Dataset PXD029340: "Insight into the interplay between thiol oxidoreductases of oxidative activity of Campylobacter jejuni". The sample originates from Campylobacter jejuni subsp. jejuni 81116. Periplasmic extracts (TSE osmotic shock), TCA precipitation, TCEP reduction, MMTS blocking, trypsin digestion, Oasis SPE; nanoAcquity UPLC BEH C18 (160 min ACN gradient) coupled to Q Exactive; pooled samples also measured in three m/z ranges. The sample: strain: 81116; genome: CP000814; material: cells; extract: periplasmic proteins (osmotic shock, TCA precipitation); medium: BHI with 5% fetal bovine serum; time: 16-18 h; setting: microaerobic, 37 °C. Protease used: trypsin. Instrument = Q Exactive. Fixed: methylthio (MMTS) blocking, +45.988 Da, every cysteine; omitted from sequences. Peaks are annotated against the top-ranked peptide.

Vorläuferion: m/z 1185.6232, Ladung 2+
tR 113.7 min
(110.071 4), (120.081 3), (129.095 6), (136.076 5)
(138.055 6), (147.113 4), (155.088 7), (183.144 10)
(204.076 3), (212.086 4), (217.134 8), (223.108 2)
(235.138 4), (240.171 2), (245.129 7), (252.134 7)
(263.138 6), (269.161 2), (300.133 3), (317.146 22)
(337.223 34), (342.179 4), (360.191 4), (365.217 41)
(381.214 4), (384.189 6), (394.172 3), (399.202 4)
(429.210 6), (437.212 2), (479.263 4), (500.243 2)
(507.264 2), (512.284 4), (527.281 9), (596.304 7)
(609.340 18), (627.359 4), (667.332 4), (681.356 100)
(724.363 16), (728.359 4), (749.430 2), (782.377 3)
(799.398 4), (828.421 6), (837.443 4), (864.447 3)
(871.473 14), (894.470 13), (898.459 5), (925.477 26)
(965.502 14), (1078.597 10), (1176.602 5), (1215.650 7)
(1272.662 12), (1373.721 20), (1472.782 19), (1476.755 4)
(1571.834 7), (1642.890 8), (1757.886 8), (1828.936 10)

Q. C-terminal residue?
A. K = lysine.

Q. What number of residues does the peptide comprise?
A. It has 25 residues.

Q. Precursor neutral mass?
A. 2369.232 Da; that is (m/z − 1.00728) times 2.

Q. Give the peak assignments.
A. [(147.113, "y1"), (381.214, "y3"), (596.304, "y5"), (667.332, "y6"), (724.363, "y7"), (837.443, "y8"), (894.470, "y9"), (965.502, "y10"), (1078.597, "y11"), (1215.650, "y12"), (1272.662, "y13"), (1373.721, "y14"), (1472.782, "y15"), (1571.834, "y16"), (1642.890, "y17"), (1828.936, "y19"), (342.179, "b4"), (429.210, "b5"), (728.359, "b8"), (799.398, "b9"), (898.459, "b10"), (1476.755, "b16"), (782.377, "b9-NH3"), (1176.602, "precursor-H2O^2"), (110.071, "imm H"), (136.076, "imm Y")]

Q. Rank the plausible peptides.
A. LGGNSLADAVVTGHLAGIGATNYAK, very strong, 99%